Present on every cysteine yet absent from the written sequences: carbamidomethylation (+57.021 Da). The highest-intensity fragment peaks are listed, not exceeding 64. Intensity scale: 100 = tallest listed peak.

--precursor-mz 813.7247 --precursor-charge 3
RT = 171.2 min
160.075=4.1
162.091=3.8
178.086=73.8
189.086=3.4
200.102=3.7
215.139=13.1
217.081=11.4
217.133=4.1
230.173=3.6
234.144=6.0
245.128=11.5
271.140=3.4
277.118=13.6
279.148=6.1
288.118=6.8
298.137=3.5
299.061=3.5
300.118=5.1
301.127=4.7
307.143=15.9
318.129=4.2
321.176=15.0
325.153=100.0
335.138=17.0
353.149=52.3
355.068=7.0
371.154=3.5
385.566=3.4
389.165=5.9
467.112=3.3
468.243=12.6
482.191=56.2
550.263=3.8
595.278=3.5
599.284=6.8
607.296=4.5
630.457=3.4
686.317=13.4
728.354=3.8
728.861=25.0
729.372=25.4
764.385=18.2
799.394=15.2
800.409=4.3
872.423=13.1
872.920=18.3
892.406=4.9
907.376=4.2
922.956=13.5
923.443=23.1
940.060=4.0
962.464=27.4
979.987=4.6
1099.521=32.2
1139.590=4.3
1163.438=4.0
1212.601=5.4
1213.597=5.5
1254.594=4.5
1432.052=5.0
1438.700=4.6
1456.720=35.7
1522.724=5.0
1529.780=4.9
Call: (+42.01)-YFEITSEAPFLHYLSMFSSK
Probability correct: 0.99
Modifications: acetylation on the N-terminus
Theoretical neutral mass: 2438.1504 Da
Mass error: +0.8 ppm
Intensity explained: 79%
Bond coverage: 15 of 19
Source protein: Coronin-1A (CORO1A, P31146)
Protein positions: 294-313
Precursor neutral mass: 2438.152 Da
Fragment ions: 178.086: a1, 189.086: int(TS), 215.139: int(IT), 217.081: int(SE), 217.133: int(PF-CO), 234.144: y2, 245.128: int(PF), 277.118: int(FE), 288.118: int(SEA), 298.137: int(EAP), 300.118: int(TSE-H2O), 301.127: int(HY), 318.129: int(TSE), 321.176: y3, 325.153: a2, 335.138: b2-H2O, 353.149: b2, 389.165: int(TSEA), 468.243: y4, 482.191: b3, 550.263: y9++, 595.278: b4, 599.284: y5, 686.317: y6, 728.861: y12++, 764.385: y13++, 799.394: y7, 872.423: y15++, 872.920: y15++ 13C, 922.956: y16++, 962.464: y8, 1099.521: y9, 1212.601: y10, 1213.597: y10 13C, 1438.700: y12-H2O, 1456.720: y12

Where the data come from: Sample origin: Homo sapiens. Experimental condition: material: monocyte culture supernatant (secretome); method: SDS-PAGE in-gel digest, nanoLC-MS/MS Q Exactive HCD, label-free. Cleavage enzyme: trypsin. Fragmentation by HCD.